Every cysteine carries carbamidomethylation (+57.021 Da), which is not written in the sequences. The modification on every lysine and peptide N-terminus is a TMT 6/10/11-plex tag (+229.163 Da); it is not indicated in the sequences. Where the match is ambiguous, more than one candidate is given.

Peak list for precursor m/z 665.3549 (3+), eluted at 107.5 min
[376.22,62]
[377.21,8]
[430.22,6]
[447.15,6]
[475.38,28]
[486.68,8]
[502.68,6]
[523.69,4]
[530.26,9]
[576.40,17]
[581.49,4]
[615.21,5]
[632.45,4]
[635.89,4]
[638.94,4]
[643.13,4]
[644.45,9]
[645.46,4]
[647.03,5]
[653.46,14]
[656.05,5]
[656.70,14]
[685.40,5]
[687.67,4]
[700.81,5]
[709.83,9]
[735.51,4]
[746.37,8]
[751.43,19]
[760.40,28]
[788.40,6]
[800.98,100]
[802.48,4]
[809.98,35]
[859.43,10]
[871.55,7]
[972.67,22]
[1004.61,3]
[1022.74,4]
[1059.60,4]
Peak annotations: y1 376.22 | y2 475.38 | y3 576.40 | b4 746.37 | b5 859.43 | b6 972.67 | b6++ 486.68 | b7 1059.60 | b7++ 530.26 | b10++ 709.83 | b11++ 760.40 | b12++ 809.98 | y5-H2O 802.48 | b10-H2O++ 700.81 | b11-H2O++ 751.43 | b12-H2O++ 800.98 | y1 iso1 377.21
Proposed peptide: LENCLLSDDETVK (prob. 99%)
Precursor error: -0.7 ppm
Organism: Paratrimastix pyriformis
Neutral mass: 1993.043 Da
Residues whose order the peaks leave open: L1-C4, D8-E10

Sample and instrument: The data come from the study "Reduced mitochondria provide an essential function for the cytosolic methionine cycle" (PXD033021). Sample species: Paratrimastix pyriformis. Experimental condition: material: cells; tmt channels: differential centrifugation subcellular fractions (LOPIT). Protein digestion was performed with trypsin. Spectra were acquired by CID fragmentation; the instrument was Orbitrap Fusion. The fragment scans are low resolution (about ±0.5 m/z).